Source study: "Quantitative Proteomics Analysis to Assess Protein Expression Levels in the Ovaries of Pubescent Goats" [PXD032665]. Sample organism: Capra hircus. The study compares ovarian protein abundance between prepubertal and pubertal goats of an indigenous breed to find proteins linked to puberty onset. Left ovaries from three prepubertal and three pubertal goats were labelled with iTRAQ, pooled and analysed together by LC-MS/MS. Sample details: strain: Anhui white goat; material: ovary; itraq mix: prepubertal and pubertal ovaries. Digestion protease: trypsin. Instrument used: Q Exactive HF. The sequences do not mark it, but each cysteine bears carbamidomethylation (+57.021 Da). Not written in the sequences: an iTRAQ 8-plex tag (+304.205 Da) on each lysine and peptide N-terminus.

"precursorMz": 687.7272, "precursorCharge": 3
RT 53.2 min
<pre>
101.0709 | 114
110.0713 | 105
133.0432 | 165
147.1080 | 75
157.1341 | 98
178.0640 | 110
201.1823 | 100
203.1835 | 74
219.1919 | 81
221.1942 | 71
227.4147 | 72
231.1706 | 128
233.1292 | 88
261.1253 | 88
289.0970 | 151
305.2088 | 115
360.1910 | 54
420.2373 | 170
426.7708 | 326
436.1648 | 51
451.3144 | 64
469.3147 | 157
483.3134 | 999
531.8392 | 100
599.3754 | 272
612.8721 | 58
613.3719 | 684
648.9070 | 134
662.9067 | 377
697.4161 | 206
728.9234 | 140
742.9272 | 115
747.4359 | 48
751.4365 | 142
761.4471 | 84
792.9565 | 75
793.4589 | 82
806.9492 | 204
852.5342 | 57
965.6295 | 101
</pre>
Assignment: DKLPYVCQFAIV
Confidence in the match: very strong
Next best: -
Molecular formula: C82[13C]14H153N21[15N]2O24S
Error: +0.4 ppm
Explained intensity: 62%
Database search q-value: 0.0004
Precursor neutral mass: 2060.160 Da
Order not shown by the fragments: F9-A10, I11-V12
Identified fragments: 483.3134 b(3)²⁺, 613.3719 b(5)²⁺, 662.9067 b(6)²⁺, 426.7708 b(2)²⁺, 806.9492 b(8)²⁺, 420.2373 b(1), 133.0432 C(cam) immonium, 289.0970 int(CQ), 231.1706 y(2), 305.2088 intact tag, 742.9272 b(7)²⁺, 101.0709 Q immonium, 965.6295 b(3), 531.8392 b(4)²⁺, 852.5342 b(2), 360.1910 int(PYV), 436.1648 int(CQF)